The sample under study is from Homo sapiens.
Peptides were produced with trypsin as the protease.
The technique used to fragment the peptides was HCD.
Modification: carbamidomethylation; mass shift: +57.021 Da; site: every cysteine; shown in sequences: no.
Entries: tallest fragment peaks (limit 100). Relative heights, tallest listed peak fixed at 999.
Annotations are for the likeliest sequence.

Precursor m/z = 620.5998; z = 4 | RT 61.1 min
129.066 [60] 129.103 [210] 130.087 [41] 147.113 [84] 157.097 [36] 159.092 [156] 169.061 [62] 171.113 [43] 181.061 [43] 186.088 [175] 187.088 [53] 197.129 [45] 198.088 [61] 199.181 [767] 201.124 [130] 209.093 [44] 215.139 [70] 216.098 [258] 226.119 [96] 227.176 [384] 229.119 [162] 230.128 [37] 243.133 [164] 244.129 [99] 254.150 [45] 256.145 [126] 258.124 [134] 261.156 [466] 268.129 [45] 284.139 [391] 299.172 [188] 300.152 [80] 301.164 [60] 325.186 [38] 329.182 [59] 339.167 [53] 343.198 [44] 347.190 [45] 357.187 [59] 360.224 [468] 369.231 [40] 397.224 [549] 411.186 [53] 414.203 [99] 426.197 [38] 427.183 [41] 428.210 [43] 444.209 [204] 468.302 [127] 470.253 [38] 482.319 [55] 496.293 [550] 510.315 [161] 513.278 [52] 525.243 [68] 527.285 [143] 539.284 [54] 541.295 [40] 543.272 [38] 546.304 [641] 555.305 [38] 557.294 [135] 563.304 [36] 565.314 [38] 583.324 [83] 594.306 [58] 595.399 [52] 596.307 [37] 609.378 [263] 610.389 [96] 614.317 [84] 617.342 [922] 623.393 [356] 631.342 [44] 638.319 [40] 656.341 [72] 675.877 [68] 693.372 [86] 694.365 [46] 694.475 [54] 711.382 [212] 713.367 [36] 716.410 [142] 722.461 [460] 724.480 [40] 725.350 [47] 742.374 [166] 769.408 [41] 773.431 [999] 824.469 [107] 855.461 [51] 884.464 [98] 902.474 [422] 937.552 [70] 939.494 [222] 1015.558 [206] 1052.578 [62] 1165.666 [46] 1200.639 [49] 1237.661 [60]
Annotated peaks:
147.113 → y1 +K
261.156 → y2 +N
360.224 → y3 +V
546.304 → y4 +W
617.342 → y5 +A
716.410 → y6 +V
773.431 → y7 +G
902.474 → y8 +E
1015.558 → y9 +L
1200.639 → y11 +GQ
227.176 → b2 +IL
623.393 → b5 +PWL
722.461 → b6 +V
937.552 → b8 +SQ
1165.666 → b10 +LD
129.103 → y1-H2O
130.087 → y1-NH3
244.129 → y2-NH3
343.198 → y3-NH3
884.464 → y8-H2O
563.304 → y10-H2O(2+)
199.181 → a2
595.399 → a5
157.097 → internal GV
171.113 → internal LG
186.088 → internal GQ
198.088 → internal SQ-H2O
201.124 → internal LD-CO
215.139 → internal LE-CO
216.098 → internal SQ
229.119 → internal LD
230.128 → internal AW-CO
243.133 → internal LE
256.145 → internal PW-CO
258.124 → internal AW
284.139 → internal PW
299.172 → internal LGQ
329.182 → internal SQL
397.224 → internal LPW
444.209 → internal SQLD
496.293 → internal PWLV
583.324 → internal PWLVS
711.382 → internal PWLVSQ
159.092 → imm W
Suggested sequence: ILPWLVSQLDLGQLEGVAWVNK with an M+1 precursor
How sure: 0.90
Modifications: none
Formula: C117H184N28O31
Monoisotopic mass: 2477.3682 Da
Explained intensity: 74%
Protein match: Interferon regulatory factor 3 (IRF3, Q14653)
Species: Homo sapiens
Measured neutral mass: 2478.370 Da (M+1 peak)